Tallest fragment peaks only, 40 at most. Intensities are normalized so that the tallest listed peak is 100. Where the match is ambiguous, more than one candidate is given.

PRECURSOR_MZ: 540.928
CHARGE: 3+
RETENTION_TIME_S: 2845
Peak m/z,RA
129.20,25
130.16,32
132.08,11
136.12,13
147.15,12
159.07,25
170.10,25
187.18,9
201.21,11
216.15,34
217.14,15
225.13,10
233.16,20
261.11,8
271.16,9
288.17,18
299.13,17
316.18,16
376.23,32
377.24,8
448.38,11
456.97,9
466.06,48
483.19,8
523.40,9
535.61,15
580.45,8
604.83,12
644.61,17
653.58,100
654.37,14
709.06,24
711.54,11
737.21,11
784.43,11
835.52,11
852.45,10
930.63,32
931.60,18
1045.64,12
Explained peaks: y1+ at 147.15 | y3+ at 448.38 | y7+ at 930.63 | y7++ at 466.06 | y9++ at 604.83 | y10++ at 653.58 | b2+ at 316.18 | y1-H2O+ at 129.20 | y1-NH3+ at 130.16 | y7-H2O++ at 456.97 | y10-H2O++ at 644.61 | y11-H2O++ at 709.06 | a2+ at 288.17 | y8++ or b8++ at 523.40 | y8+ or b8+ at 1045.64 | imm. Y at 136.12 | y7+ M+1 at 931.60
Candidate peptides: {"WEPYDPEKKWDK": "very strong, 99%"}
Modifications: none; Calculated monoisotopic mass: 1619.7620 Da; Intensity explained: 55%; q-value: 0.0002; Source protein: Protein FAM50A (FAM50A, Q14320); Protein's organism: Homo sapiens; Measured neutral mass: 1619.762 Da; Residues whose order the peaks leave open: W1-E2, Y4-D5, P6-K9, W10-D11

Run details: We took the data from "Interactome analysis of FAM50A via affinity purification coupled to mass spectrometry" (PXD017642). The analysed material came from Homo sapiens. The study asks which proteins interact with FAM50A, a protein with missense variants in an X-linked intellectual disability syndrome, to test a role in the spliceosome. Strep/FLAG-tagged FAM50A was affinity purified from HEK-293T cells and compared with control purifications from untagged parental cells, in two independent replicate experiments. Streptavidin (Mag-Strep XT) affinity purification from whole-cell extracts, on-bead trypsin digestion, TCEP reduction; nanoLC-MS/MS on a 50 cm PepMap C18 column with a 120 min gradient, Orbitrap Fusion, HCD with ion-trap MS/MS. Digest: trypsin. For these measurements the instrument was Orbitrap Fusion and fragmentation was done by HCD. MS2 resolution: low (0.5 m/z tolerance).